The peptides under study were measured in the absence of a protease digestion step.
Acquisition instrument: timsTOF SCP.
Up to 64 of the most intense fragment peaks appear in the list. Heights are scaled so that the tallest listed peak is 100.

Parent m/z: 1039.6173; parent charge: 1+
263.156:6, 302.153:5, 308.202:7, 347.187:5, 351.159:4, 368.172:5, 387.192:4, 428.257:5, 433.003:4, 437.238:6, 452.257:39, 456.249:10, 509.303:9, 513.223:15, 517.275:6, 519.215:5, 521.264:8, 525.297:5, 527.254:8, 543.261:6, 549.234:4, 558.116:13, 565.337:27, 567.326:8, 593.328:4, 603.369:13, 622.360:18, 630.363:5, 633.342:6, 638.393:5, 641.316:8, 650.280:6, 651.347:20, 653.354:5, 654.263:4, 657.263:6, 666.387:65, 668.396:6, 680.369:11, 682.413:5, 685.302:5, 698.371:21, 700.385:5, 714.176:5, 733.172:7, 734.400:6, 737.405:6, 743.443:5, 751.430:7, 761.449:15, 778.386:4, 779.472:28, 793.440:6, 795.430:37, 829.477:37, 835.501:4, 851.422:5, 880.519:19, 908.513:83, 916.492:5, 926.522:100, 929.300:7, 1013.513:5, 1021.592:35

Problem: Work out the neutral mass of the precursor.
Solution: 1038.610 Da, found by subtracting 1.00728 from the m/z and multiplying the difference by 1.

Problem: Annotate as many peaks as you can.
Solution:
603.37  y5
829.48  y7 +PE
926.52  y8 +P
308.20  b3 +LPP
437.24  b4 +E
565.34  b5 +K
666.39  b6 +T
779.47  b7 +L
908.51  b8 +E
761.45  b7-H2O
638.39  a6
880.52  a8
1021.59  precursor-H2O
452.26  int. PPEK
456.25  int. PEKT
698.37  int. PEKTLE

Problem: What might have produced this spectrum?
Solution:
  LPPEKTLEL, probability 0.99

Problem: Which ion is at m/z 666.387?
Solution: Identity of m/z 666.387: b6 - the first 6 residues (LPPEKT), charge 1+.